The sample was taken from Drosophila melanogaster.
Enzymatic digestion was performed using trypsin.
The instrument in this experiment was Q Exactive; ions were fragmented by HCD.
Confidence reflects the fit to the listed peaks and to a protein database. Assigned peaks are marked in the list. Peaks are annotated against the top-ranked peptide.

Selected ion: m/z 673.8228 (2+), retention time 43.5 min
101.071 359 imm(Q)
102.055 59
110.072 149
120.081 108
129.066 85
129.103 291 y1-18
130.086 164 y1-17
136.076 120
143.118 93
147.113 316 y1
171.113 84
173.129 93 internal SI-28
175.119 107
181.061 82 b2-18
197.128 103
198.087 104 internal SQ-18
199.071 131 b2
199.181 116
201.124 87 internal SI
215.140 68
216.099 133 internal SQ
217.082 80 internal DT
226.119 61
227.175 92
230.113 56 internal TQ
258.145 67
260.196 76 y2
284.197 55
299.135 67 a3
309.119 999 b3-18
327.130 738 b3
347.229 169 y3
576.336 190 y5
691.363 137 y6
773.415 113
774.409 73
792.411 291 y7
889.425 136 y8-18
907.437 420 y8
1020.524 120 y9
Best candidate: [Gln->pyro-Glu]-QSQLDTDTQSIK - 0.99
Modifications: cyclisation to pyroglutamate on the N-terminus | Formula: C55H91N15O24 | Calculated mass: 1345.6361 Da | Error: -3.8 ppm | Residues the ladder does not order: Q1-S2, T8-Q9